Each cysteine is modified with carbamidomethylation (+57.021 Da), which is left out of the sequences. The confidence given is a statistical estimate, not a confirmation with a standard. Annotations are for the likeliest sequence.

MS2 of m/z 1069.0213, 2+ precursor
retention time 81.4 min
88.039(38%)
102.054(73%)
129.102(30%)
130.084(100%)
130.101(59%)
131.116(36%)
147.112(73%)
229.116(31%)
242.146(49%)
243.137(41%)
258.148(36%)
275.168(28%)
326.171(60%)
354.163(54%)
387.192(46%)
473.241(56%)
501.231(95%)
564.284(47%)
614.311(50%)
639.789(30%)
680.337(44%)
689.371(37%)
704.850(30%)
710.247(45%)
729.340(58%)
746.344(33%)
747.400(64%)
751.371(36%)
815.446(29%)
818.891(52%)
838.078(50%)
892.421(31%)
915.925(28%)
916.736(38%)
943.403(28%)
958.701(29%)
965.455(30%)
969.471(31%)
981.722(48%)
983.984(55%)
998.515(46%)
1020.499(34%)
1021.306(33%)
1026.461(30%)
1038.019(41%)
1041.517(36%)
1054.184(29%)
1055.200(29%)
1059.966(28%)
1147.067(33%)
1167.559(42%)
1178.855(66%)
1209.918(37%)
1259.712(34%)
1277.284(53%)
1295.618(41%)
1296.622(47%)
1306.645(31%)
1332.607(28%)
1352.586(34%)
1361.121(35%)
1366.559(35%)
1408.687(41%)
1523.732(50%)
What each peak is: 147.112: y1 +K; 275.168: y2 +Q; 1167.559: y9; 1295.618: y10 +Q; 1408.687: y11 +I; 704.850: y11(2+); 1523.732: y12 +D; 818.891: y13(2+) +I; 892.421: y14(2+) +F; 354.163: b3 +[-17.0265]-QLE; 501.231: b4 +F; 614.311: b5 +I; 729.340: b6 +D; 129.102: y1-18; 130.084: y1-17; 258.148: y2-17; 387.192: y3-17; 1020.499: y8-18; 639.789: y10-17(2+); 326.171: a3; 88.039: immonium D; 102.054: immonium E; 1296.622: y10 M+1
Peptide matches:
  [-17.0265]-QLEFIDIQEEYVKDEQK [99%]
Chemical formula: C96H145N21O34 | Calculated mass: 2136.0263 Da | Precursor mass error: +0.8 ppm | Matched intensity: 42% | Backbone bonds with an ion: 8 of 16 | Observed mass: 2136.028 Da | Order not shown by the fragments: Q1-E3, E9-E15

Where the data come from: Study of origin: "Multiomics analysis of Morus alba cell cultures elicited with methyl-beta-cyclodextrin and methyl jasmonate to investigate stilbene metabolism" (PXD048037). Source species: Morus alba. Sample details: material: suspension culture cells; extract: total protein, phenol extraction, tryptic digest. The digest was prepared with trypsin. Acquisition details: instrument 6550 iFunnel Q-TOF LC/MS, fragmentation CID.